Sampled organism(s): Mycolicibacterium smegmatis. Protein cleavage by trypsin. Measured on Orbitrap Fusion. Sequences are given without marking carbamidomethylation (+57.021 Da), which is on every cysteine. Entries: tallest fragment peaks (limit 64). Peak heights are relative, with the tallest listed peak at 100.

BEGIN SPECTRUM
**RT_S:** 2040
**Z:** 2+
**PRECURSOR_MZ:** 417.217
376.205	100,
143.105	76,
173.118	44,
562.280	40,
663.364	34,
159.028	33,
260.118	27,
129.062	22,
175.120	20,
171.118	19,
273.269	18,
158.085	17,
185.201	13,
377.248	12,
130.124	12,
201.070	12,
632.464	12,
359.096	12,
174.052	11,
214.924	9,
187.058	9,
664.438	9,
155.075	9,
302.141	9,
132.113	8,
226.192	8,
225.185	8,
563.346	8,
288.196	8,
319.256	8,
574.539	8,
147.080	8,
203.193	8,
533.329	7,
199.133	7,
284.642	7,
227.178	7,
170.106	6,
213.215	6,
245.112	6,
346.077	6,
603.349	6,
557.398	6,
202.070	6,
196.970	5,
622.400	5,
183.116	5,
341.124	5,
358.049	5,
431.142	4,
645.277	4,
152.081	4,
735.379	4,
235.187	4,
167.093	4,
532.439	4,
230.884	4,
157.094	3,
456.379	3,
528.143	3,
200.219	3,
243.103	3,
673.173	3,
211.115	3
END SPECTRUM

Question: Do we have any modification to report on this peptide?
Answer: No, none.

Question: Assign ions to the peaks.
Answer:
ion	m/z
y1	175.120
y4	376.205
y5	562.280
b2	171.118
y3-NH3	302.141

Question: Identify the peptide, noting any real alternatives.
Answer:
  GLTWGGSR | 99%